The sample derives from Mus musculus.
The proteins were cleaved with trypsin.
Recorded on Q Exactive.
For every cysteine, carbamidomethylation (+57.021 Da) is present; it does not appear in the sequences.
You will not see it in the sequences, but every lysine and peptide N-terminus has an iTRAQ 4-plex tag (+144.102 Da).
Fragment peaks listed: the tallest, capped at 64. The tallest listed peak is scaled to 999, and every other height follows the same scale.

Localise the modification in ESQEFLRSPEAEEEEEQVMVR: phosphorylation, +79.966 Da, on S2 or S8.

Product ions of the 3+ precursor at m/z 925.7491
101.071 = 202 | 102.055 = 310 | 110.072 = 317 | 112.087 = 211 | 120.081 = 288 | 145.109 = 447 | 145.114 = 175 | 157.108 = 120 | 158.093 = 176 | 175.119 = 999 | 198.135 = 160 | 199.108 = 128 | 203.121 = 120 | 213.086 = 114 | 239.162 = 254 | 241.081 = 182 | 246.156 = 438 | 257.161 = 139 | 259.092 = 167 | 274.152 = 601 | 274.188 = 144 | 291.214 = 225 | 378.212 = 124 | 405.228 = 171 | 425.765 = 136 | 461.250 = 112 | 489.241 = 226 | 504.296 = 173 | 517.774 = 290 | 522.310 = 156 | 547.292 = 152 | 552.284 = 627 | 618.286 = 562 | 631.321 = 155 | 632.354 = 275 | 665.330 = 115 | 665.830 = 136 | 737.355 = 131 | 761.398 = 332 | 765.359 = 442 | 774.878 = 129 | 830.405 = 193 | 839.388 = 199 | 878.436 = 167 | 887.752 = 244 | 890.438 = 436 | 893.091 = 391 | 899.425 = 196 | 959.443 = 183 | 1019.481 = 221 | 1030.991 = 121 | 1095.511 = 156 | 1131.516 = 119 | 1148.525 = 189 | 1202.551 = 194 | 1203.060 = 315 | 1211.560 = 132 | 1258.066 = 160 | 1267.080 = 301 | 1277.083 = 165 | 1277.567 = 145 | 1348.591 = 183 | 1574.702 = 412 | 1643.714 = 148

The site turns out to be S8: ESQEFLRS(+79.97)PEAEEEEEQVMVR. It is S8, and not S2, that fits b3 at 489.241, b7(2+) at 517.774 and b4 at 618.286.

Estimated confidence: 99%
Explained peaks: 175.119 [y1 +R]; 274.188 [y2 +V]; 405.228 [y3 +M]; 504.296 [y4 +V]; 632.354 [y5 +Q]; 761.398 [y6 +E]; 890.438 [y7 +E]; 1019.481 [y8 +E]; 1148.525 [y9 +E]; 1277.567 [y10 +E]; 1574.702 [y13 +PEA]; 274.152 [b1 +E]; 489.241 [b3 +SQ]; 618.286 [b4 +E]; 765.359 [b5 +F]; 878.436 [b6 +L]; 517.774 [b7(2+) +R]; 157.108 [y1-18]; 158.093 [y1-17]; 257.161 [y2-17]; 1643.714 [y14-98]; 552.284 [b8-98(2+)]; 665.330 [b10-98(2+)]; 1202.551 [b19-98(2+)]; 246.156 [a1]; 461.250 [a3]; 737.355 [a5]; 893.091 [precursor-98(3+)]; 241.081 [int EE-18]; 259.092 [int EE]; 101.071 [imm Q]; 102.055 [imm E]; 112.087 [imm R-17]; 120.081 [imm F]; 145.109 [whole tag]; 665.830 [b10-98(2+) M+1]; 1203.060 [b19-98(2+) M+1]